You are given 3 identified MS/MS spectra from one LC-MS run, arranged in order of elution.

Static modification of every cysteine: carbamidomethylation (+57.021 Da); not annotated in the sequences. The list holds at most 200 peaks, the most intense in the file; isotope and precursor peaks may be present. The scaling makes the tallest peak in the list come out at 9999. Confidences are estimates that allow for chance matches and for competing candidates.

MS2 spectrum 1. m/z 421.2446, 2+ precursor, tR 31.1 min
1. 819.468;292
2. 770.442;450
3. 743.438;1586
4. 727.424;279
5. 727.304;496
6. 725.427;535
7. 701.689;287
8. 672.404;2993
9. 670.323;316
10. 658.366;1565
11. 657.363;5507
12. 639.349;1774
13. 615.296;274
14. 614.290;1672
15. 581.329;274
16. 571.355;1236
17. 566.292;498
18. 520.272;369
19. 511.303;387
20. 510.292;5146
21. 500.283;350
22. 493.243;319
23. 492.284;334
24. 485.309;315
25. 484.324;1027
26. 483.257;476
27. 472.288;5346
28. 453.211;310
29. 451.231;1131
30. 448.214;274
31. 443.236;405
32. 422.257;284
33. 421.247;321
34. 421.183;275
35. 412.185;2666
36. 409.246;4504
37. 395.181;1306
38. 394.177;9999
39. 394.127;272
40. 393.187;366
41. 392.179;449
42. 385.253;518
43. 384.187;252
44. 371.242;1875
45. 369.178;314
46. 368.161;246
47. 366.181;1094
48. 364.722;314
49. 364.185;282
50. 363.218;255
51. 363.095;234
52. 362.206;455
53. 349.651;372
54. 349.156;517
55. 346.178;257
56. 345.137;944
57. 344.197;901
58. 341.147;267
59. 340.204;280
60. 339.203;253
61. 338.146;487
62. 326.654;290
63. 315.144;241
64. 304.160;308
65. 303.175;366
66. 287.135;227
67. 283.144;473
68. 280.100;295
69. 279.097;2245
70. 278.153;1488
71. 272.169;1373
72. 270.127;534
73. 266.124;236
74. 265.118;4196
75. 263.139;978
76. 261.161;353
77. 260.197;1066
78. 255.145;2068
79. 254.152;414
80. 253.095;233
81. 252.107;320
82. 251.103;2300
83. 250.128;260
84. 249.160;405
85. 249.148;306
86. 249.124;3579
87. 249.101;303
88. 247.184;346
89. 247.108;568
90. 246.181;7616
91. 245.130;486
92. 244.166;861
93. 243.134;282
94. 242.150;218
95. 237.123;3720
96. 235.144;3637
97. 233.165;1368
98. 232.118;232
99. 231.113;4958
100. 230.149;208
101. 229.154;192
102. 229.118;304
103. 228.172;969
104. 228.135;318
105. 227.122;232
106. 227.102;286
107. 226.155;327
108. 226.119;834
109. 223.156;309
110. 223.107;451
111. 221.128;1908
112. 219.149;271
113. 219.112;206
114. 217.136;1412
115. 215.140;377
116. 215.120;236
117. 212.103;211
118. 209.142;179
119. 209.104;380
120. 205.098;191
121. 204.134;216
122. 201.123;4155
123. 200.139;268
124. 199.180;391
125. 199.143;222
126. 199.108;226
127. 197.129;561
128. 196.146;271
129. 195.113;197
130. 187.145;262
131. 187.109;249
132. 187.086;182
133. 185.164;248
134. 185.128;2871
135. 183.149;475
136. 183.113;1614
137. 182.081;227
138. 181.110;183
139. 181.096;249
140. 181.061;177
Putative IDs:
* ALFTYVK | 0.99
Chemical formula: C42H64N8O10
Backbone bonds with an ion: 5 of 6
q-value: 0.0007
Peak identities: b_2 at 185.128, y_2-H2O at 228.172, y_2-NH3 at 229.154, y_2 at 246.181, y_2 isotope at 247.184, int(LFT-H2O) at 344.197, int(TYV-H2O) at 346.178, int(LFT) at 362.206, int(TYV) at 364.185, int(FTY-H2O) at 394.177, int(FTY-H2O) isotope at 395.181, y_3 at 409.246, int(FTY) at 412.185, precursor 2+ at 421.247, y_4-H2O at 492.284, y_4 at 510.292, y_5-H2O at 639.349, y_5 at 657.363, y_5 isotope at 658.366, y_6 at 770.442

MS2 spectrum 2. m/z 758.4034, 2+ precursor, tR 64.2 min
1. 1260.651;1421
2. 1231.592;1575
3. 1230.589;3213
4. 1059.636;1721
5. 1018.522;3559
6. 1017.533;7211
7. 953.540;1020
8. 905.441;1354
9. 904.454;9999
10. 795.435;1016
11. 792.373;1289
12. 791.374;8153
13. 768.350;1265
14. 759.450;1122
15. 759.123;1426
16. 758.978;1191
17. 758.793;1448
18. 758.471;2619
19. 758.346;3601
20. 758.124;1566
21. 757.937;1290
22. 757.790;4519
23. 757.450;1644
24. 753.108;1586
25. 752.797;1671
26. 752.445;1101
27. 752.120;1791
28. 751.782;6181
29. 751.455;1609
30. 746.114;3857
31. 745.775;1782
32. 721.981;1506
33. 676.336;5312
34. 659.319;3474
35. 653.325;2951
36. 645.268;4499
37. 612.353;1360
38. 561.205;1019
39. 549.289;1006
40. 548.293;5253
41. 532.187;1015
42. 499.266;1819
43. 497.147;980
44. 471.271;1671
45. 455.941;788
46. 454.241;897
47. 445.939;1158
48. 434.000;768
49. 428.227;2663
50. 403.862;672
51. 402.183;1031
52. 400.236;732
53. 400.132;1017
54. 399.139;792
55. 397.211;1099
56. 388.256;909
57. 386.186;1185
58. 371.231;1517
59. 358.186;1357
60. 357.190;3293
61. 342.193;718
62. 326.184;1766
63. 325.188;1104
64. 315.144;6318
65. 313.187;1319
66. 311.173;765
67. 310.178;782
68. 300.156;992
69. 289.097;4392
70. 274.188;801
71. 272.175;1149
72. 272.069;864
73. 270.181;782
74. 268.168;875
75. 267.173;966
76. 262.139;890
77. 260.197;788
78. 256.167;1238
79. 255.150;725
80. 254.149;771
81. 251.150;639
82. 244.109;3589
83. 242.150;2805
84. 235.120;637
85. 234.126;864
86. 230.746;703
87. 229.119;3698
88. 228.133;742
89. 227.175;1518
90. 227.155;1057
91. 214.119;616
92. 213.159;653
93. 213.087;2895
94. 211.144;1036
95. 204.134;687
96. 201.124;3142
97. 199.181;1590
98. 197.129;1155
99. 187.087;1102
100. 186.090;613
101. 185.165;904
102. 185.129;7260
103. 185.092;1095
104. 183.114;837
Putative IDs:
* LAAGWLIDQCQLK | 0.99
Chemical formula: C68H110N18O19S
Backbone bonds with an ion: 10 of 12
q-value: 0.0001
Peak identities: b_2 at 185.129, b_3 at 256.167, y_2 at 260.197, b_4 at 313.187, int(AGW) at 315.144, int(GWL) at 357.190, y_3-NH3 at 371.231, y_3 at 388.256, int(CQL) at 402.183, int(AGWL) at 428.227, a_5 at 471.271, b_5 at 499.266, y_4 at 548.293, b_6 at 612.353, y_5-NH3 at 659.319, y_5 at 676.336, y_6 at 791.374, y_6 isotope at 792.373, y_7 at 904.454, y_8 at 1017.533, y_10 at 1260.651

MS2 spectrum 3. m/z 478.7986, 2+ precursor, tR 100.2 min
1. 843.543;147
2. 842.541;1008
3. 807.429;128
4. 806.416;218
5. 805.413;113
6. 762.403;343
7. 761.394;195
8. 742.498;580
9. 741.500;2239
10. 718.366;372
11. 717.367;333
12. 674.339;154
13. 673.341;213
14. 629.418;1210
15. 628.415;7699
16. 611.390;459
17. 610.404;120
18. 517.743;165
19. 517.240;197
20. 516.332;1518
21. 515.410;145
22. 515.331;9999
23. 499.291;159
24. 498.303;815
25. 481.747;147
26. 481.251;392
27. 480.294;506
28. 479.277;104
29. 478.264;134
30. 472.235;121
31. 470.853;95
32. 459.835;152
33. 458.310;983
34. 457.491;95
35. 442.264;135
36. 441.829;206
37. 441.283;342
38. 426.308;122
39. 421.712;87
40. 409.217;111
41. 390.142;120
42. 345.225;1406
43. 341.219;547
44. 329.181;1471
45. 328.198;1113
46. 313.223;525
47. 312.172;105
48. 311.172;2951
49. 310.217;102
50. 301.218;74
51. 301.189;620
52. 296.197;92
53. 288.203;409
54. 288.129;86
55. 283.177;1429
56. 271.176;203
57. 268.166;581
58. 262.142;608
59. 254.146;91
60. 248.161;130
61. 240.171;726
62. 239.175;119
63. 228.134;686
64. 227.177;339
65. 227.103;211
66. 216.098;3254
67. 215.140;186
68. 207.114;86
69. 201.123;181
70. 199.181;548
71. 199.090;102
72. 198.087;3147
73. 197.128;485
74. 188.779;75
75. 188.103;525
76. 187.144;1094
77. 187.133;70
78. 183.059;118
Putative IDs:
* QSLLQLVR | 0.85
Chemical formula: C42H77N13O12
Backbone bonds with an ion: 3 of 7
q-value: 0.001
Peak identities: a_2 at 188.103, b_2-H2O at 198.087, b_2-H2O isotope at 199.090, int(LL-CO) at 199.181, int(SL) at 201.123, b_2 at 216.098, int(LL) at 227.177, a_3 at 301.189, b_3-H2O at 311.172, b_3 at 329.181, int(QLV) at 341.219, b_4 at 442.264, y_4-NH3 at 498.303, y_4 at 515.331, y_4 isotope at 516.332, y_5-NH3 at 611.390, y_5 at 628.415, y_5 isotope at 629.418, y_6 at 741.500, y_6 isotope at 742.498

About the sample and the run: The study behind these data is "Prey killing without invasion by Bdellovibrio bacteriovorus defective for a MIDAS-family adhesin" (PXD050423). Proteomics of empty E. coli prey bdelloplasts left after predation by a Bdellovibrio bacteriovorus mutant lacking the MIDAS adhesin gene bd0875. The aim was to show that predator proteins secreted during failed invasion remain in the dead prey. A single enriched sample was analysed. Experimental condition: organism: Escherichia coli prey with Bdellovibrio bacteriovorus predator; strain: B. bacteriovorus HD100 Δbd0875 on E. coli S17-1; material: empty bdelloplasts enriched by Percoll gradient; genotype: predator deletion of bd0875 (MIDAS adhesin). The sample was digested using trypsin. The measurements used Q Exactive as the mass spectrometer and HCD for fragmentation.